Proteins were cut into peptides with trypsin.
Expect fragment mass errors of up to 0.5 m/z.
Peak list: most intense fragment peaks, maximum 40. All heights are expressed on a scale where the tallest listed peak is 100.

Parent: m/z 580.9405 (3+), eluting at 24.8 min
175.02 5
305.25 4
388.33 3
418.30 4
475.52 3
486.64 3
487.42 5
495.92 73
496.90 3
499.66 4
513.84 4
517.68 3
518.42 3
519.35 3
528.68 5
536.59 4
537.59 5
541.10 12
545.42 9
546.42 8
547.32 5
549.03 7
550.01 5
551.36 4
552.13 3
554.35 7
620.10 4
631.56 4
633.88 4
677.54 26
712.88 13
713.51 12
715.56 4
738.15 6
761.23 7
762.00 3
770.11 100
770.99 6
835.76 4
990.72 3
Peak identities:
  175.02 a2+
  305.25 y3+
  388.33 b4+
  620.10 y11++
  677.54 y12++
  712.88 y13++
  770.11 y14++
Interpretation: AMNADKQM[+15.9949]GM[+15.9949]NVISAK (confidence 0.99)
Mods: oxidation on M8 and oxidation on M10
Molecular formula: C69H121N21O25S3
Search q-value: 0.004
Order taken from the database: A1-M2, K6-I13, S14-K16